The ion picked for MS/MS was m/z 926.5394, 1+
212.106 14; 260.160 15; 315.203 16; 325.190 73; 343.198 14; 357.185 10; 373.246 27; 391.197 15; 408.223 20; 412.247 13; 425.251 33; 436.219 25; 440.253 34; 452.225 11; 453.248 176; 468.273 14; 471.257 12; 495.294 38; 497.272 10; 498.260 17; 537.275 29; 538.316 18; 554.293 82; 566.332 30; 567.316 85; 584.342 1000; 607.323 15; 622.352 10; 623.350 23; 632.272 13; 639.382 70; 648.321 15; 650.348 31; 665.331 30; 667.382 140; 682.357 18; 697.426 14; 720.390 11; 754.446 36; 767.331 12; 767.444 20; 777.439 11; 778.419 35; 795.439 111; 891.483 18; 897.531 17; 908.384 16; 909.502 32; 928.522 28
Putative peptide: TAGIPNLQL
How sure: secure, 99%
Other possibilities: none
Precursor error: +9.5 ppm; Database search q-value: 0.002; Taxon: Homo sapiens
Peaks accounted for:
m/z 260.160: y2
m/z 373.246: y3
m/z 584.342: y5
m/z 697.426: y6
m/z 754.446: y7
m/z 343.198: b4
m/z 440.253: b5
m/z 554.293: b6
m/z 667.382: b7
m/z 795.439: b8
m/z 567.316: y5-NH3
m/z 325.190: b4-H2O
m/z 537.275: b6-NH3
m/z 650.348: b7-NH3
m/z 778.419: b8-NH3
m/z 315.203: a4
m/z 639.382: a7
m/z 767.444: a8
m/z 909.502: precursor-NH3
m/z 212.106: internal PN
m/z 453.248: internal PNLQ

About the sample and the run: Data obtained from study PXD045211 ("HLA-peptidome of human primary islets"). The analysed material came from Homo sapiens. The peptides were not produced by a protease digestion step. Spectra were acquired on timsTOF SCP.